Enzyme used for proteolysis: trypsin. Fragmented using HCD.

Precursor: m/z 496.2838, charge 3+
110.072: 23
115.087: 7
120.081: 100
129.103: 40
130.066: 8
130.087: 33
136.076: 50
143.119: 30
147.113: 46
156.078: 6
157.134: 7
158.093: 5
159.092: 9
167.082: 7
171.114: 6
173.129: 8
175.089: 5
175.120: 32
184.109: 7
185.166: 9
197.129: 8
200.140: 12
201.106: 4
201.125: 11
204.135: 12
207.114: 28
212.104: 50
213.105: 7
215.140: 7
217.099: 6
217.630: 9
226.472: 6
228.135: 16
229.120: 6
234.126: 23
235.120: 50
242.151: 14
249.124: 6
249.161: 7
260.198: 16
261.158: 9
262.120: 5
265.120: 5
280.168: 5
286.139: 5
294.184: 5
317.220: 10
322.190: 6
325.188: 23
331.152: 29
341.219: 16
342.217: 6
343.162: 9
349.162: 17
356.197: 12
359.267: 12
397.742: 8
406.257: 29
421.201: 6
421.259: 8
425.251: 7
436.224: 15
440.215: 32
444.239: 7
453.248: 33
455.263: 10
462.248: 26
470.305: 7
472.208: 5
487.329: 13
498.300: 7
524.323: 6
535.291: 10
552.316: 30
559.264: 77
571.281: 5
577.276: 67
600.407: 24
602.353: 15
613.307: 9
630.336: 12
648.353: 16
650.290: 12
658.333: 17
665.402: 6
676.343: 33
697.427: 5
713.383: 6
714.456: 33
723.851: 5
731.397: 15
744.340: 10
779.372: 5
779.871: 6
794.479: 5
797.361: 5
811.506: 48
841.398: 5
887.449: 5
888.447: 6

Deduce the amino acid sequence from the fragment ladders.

The uncharged mass of the precursor at m/z 496.2838 (3+) is 1485.830 Da.

y series | from C-terminus | start H2O + H+ (19.018):
y1 147.113: +128.095 = K
y2 260.198: +113.085 = L/I
y3 359.267: +99.069 = V
y4 487.329: +128.062 = Q
y5 600.407: +113.078 = L/I
y6 714.456: +114.049 = N
y7 811.506: +97.050 = P
Interval from the last y ion to the full peptide (MH+): 675.33 = an unread stretch

b ladder, starting at 1.007 for a proton, read from the N-terminus:
b2 235.120: +234.113 = a gap that fits A + Y, or F + S, or H + P (order open)
b3 349.162: +114.042 = N
b4 462.248: +113.086 = L/I
b5 577.276: +115.028 = D
b6 676.343: +99.067 = V
b8 887.449: +211.106 = a gap that fits N + P (order open)

Sequence with mass gaps: (234.113 Da)NLDVPNLQVLK. Mass does not tell L from I, so L stands for either.

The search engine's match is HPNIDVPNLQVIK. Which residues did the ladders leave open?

HP weighs 234.112, for the gap of 234.113.
Whole peptide: calculated 1485.830 Da, measured 1485.830.

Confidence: 0.99
Annotated peaks: immonium H = 110.07; y1-H2O+ = 129.10; y1-NH3+ = 130.09; y1+ = 147.11; b2+ = 235.12; y2+ = 260.20; int PNI = 325.19; b3-H2O+ = 331.15; int LQV = 341.22; int NID = 343.16; b3+ = 349.16; int NLQ = 356.20; y3+ = 359.27; y7-NH3++ = 397.74; y7++ = 406.26; int PNID = 440.22; b4-H2O+ = 444.24; int PNLQ = 453.25; int NLQV = 455.26; b4+ = 462.25; y4+ = 487.33; int PNLQV = 552.32; b5-H2O+ = 559.26; b5+ = 577.28; y5+ = 600.41; a6+ = 648.35; b6-H2O+ = 658.33; int PNLQVI = 665.40; b6+ = 676.34; y6-NH3+ = 697.43; y6+ = 714.46; y7-NH3+ = 794.48; y7+ = 811.51; b8+ = 887.45